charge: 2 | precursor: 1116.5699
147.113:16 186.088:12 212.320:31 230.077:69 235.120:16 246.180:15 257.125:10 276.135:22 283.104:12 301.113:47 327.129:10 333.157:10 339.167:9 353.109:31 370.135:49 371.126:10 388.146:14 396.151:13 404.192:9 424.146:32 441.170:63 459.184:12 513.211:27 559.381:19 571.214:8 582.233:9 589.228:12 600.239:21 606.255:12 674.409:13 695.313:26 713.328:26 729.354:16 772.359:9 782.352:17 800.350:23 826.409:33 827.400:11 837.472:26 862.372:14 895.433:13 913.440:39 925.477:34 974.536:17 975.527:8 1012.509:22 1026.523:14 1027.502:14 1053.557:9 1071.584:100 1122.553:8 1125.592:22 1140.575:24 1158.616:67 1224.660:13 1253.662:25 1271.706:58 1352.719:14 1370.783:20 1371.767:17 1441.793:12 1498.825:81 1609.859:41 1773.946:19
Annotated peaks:
y(1) +K: 147.113
y(2) +V: 246.180
y(5) +SLL: 559.381
y(6) +D: 674.409
y(7) +Y: 837.472
y(8) +H: 974.536
y(9) +P: 1071.584
y(10) +S: 1158.616
y(11) +I: 1271.706
y(12) +V: 1370.783
y(13) +A: 1441.793
y(14) +G: 1498.825
y(16) +FQ: 1773.946
b(2) +DN: 230.077
b(3) +A: 301.113
b(4) +S: 388.146
b(5) +A: 459.184
b(6) +F: 606.255
b(9) +QGA: 862.372
y(9)-H2O: 1053.557
y(15)-NH3: 1609.859
b(3)-H2O: 283.104
b(4)-H2O: 370.135
b(4)-NH3: 371.126
b(5)-H2O: 441.170
b(6)-NH3: 589.228
internal NA: 186.088
internal PH: 235.120
internal QGA: 257.125
internal FQ: 276.135
internal FQG: 333.157
internal AFQG: 404.192
internal PHYD: 513.211
internal PHYDS: 600.239
internal PHYDSL: 713.328
Proposed sequence: DNASAFQGAVISPHYDSLLVK - 0.99
Calculated monoisotopic mass: 2231.1222 Da
Mass error: +1.3 ppm
Bonds covered: 17 of 20
Protein match: Pyruvate carboxylase, mitochondrial (PC, P11498)
Protein positions: 408-428
Protein's organism: Homo sapiens
Residues the ladder does not order: D1-N2, S17-L19

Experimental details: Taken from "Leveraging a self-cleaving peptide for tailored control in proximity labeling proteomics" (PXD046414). Biological source: Homo sapiens. Conditions of this sample: material: cells; extract: streptavidin pull-down of biotinylated proteins. Protein digestion was performed with trypsin. Instrument: Q Exactive HF. The peak lists were processed by MaxQuant, which moves fragments of known charge to their 1+ m/z.